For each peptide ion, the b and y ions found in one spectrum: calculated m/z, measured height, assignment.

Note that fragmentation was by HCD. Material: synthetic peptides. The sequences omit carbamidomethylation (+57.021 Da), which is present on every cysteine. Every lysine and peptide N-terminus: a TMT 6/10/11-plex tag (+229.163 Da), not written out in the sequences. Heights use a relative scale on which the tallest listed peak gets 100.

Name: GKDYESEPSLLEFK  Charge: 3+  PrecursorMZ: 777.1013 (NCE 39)
{287.192, 2} b1+
{322.728, 3} b2++
{376.276, 48} y1+
{380.242, 100} b3++
{461.774, 10} b4++
{523.344, 72} y2+
{526.295, 47} b5++
{531.823, 2} y7++
{569.811, 32} b6++
{634.332, 73} b7++
{644.450, 3} b2+
{652.387, 61} y3+
{682.859, 26} b8++
{704.382, 2} y10++
{726.375, 44} b9++
{759.477, 15} b3+
{765.471, 42} y4+
{782.917, 15} b10++
{839.459, 4} b11++
{878.555, 11} y5+
{903.980, 4} b12++
{922.540, 3} b4+
{965.587, 11} y6+
{1051.582, 8} b5+
{1062.640, 23} y7+
{1138.615, 5} b6+
{1191.682, 1} y8+
{1267.657, 10} b7+
{1278.714, 2} y9+
{1451.742, 1} b9+
{1570.820, 1} y11+

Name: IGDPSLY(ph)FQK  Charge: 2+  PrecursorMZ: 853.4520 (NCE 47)
{343.254, 27} b1+
{376.276, 33} y1+
{400.276, 22} b2+
{504.334, 13} y2+
{515.303, 100} b3+
{612.355, 2} b4+
{651.403, 10} y3+
{699.387, 8} b5+
{812.472, 3} b6+
{894.432, 1} y4+

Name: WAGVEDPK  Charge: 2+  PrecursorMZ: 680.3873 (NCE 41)
{376.276, 14} y1+
{416.250, 22} b1+
{473.328, 100} y2+
{487.287, 12} b2+
{544.308, 17} b3+
{588.355, 2} y3+
{643.377, 8} b4+
{717.398, 1} y4+
{772.419, 6} b5+
{873.488, 2} y6+
{887.446, 19} b6+
{944.525, 2} y7+

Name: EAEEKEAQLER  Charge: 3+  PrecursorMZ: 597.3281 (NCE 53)
{175.119, 100} y1+
{304.162, 10} y2+
{359.213, 46} b1+
{417.246, 9} y3+
{430.250, 34} b2+
{523.300, 24} b5++
{545.304, 5} y4+
{559.292, 37} b3+
{587.821, 26} b6++
{616.341, 31} y5+
{623.340, 5} b7++
{687.369, 8} b8++
{688.335, 27} b4+
{745.384, 10} y6+

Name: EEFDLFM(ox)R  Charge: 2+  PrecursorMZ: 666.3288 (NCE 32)
{175.119, 19} y1+
{322.154, 1} y2+
{359.213, 10} b1+
{488.255, 13} b2+
{582.307, 25} y4+
{635.324, 7} b3+
{750.351, 100} b4+
{844.402, 3} y6+
{863.435, 35} b5+
{973.445, 3} y7+
{1010.503, 24} b6+
{1157.539, 4} b7+